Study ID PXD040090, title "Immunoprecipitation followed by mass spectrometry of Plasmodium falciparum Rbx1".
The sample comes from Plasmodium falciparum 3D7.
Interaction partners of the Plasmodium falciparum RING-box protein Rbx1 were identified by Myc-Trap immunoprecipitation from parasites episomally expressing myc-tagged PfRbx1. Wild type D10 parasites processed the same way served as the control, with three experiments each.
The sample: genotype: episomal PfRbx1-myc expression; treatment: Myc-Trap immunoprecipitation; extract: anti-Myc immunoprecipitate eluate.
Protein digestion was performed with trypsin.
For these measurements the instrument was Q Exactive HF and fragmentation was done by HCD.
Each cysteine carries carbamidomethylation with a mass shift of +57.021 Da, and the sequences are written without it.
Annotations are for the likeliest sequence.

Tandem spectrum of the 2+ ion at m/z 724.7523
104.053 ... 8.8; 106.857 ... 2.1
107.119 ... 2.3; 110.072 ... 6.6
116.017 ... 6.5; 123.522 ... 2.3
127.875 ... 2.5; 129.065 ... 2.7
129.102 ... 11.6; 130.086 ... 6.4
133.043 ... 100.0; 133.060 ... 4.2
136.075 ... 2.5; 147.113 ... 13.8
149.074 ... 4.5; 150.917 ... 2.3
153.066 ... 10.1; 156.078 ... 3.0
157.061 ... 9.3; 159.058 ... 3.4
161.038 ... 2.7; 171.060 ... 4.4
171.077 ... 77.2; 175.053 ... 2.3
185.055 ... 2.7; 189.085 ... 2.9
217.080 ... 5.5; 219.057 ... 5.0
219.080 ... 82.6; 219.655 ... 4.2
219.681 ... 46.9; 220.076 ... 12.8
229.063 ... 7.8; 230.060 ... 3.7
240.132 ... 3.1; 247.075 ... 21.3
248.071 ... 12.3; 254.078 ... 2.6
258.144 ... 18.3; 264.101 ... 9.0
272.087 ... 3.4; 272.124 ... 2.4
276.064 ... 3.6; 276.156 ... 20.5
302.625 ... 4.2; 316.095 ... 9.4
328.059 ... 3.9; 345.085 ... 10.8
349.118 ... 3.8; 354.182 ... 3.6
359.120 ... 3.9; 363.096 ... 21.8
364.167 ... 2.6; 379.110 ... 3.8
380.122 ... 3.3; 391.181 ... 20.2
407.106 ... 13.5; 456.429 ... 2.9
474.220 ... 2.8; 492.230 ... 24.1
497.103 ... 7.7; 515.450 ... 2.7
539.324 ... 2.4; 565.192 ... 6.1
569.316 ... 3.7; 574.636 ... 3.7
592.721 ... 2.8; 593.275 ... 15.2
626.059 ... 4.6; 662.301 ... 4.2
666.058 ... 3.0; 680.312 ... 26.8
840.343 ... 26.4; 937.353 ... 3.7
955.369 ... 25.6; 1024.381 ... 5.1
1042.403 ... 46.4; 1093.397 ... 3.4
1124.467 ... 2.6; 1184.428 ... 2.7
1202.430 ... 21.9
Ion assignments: 104.053 immonium M; 129.102 y1-H2O+; 130.086 y1-NH3+; 133.043 immonium C(cam); 147.113 y1+; 171.077 int ST-H2O; 189.085 int ST; 217.080 int TD; 219.080 a2+; 220.076 int CS-CO; 229.063 b2-H2O+; 230.060 int CS-H2O; 247.075 b2+; 248.071 int CS; 258.144 y2-H2O+; 276.064 int DC; 276.156 y2+; 345.085 int CSD-H2O; 349.118 int CST; 363.096 int CSD; 379.110 a3+; 391.181 y3+; 407.106 b3+; 474.220 y4-H2O+; 492.230 y4+; 593.275 y5+; 662.301 y6-H2O+; 680.312 y6+; 840.343 y7+; 937.353 y8-H2O+; 955.369 y8+; 1024.381 y9-H2O+; 1042.403 y9+; 1184.428 y10-H2O+; 1202.430 y10+
Shortlist:
1. DMCSDCSTTDEK 0.99
Mods: only the fixed ones
Calculated monoisotopic mass: 1447.4901 Da
Cleavages seen: 10 of 11
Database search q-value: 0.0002
Taxon: Plasmodium falciparum
Observed mass: 1447.490 Da
Order taken from the database: D1-M2